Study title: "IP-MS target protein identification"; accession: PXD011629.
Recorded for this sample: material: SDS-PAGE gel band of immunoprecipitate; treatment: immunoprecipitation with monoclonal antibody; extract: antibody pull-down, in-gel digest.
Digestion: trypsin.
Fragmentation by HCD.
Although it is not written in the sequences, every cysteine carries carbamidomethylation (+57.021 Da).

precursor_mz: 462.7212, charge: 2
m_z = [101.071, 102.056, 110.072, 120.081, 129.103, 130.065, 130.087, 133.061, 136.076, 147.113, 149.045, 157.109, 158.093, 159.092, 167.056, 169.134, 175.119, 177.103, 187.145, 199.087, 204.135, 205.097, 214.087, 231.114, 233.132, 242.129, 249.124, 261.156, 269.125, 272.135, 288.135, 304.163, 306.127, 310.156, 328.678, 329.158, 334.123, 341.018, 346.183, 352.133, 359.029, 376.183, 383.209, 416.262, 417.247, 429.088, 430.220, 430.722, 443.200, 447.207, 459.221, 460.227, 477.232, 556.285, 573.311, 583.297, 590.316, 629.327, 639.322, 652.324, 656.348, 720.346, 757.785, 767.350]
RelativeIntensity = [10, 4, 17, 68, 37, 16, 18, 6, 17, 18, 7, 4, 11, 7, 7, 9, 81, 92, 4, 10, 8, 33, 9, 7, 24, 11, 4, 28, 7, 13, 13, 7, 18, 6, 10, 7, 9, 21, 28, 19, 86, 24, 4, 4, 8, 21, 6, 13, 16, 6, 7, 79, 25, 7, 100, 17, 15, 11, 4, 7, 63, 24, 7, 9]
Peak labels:
m/z 175.119: y1
m/z 346.183: y3
m/z 460.227: y4
m/z 573.311: y5
m/z 720.346: y6
m/z 205.097: b2
m/z 352.133: b3
m/z 157.109: y1-H2O
m/z 158.093: y1-NH3
m/z 272.135: y2-NH3
m/z 329.158: y3-NH3
m/z 443.200: y4-NH3
m/z 556.285: y5-NH3
m/z 656.348: y6-CH4SO
m/z 288.135: b3-CH4SO
m/z 334.123: b3-H2O
m/z 447.207: b4-H2O
m/z 177.103: a2
m/z 430.722: precursor-CH4SO(2+)
m/z 120.081: imm. F
Assignment: GFM[+15.9949]INGNR (confident)
Mods: oxidation on M3 | Elemental formula: C38H61N13O12S | Calculated mass: 923.4283 Da | Explained intensity: 53% | Bonds covered: 5 of 7 | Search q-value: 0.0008 | Protein: NADH dehydrogenase [ubiquinone] 1 alpha subcomplex assembly factor 3 (NDUFAF3, Q9BU61) | Protein's organism: Homo sapiens | Measured neutral mass: 923.428 Da | Stretches of unproven order: G1-F2, G6-N7